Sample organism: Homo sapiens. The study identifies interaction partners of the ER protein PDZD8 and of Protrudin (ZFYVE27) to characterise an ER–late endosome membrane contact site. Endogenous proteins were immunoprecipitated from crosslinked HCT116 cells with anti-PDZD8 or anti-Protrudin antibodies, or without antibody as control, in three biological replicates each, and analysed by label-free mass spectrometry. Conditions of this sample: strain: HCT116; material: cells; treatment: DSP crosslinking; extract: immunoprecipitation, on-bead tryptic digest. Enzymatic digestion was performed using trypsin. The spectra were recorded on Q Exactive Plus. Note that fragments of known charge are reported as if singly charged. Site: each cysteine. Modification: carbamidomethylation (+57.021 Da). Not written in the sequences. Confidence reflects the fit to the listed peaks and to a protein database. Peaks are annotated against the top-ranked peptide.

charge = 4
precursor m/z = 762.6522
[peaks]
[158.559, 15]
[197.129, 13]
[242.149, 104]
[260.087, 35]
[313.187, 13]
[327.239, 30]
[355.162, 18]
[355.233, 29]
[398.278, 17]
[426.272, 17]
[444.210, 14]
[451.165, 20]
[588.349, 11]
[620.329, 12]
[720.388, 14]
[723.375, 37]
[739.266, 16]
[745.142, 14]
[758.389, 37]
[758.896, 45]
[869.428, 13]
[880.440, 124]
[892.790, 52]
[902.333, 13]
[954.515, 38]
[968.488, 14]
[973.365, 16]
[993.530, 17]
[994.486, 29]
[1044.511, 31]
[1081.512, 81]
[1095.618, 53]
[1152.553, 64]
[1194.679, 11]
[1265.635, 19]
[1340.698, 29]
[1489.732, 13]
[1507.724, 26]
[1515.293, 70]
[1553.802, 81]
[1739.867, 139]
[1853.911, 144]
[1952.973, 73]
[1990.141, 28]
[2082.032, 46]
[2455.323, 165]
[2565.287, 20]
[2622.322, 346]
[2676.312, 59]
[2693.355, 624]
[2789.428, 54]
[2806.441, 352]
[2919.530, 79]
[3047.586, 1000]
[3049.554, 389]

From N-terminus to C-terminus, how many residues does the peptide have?
Number of residues: 28.

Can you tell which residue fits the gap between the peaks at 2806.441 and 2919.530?
The separation is 113.089, consistent with leucine or isoleucine (L/I) at residue mass 113.084.

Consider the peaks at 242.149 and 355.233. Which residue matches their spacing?
That is a gap of 113.084, so it matches leucine or isoleucine (L/I) (residue mass 113.084).

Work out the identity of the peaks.
mz,ion
588.35,y(5)
954.52,y(8) +THQ
1340.70,y(11) +EKE
720.39,y(12)²⁺ +V
1553.80,y(13) +N
1739.87,y(15) +GE
1853.91,y(16) +N
1952.97,y(17) +V
2082.03,y(18) +E
2565.29,y(22)
2622.32,y(23) +G
2693.36,y(24) +A
2806.44,y(25) +L
2919.53,y(26) +L
242.15,b(3) +AGL
355.23,b(4) +L
426.27,b(5) +A
1095.62,b(11)
1194.68,b(12) +V
968.49,y(17)-NH3²⁺
2676.31,y(24)-NH3
2789.43,y(25)-NH3
327.24,a(4)
398.28,a(5)
758.39,p-NH3⁴⁺
3047.59,p

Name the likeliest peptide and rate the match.
AGLLAGDRLVEVNGENVEKETHQQVVSR
ID confidence: high

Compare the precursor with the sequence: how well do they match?
Error 0.0 ppm vs. calculated m/z 762.6522.

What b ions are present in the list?
b3, b4, b5, b11 and b12.

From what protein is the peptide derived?
Na(+)/H(+) exchange regulatory cofactor NHE-RF1 (NHERF1, O14745), residues 51 to 78.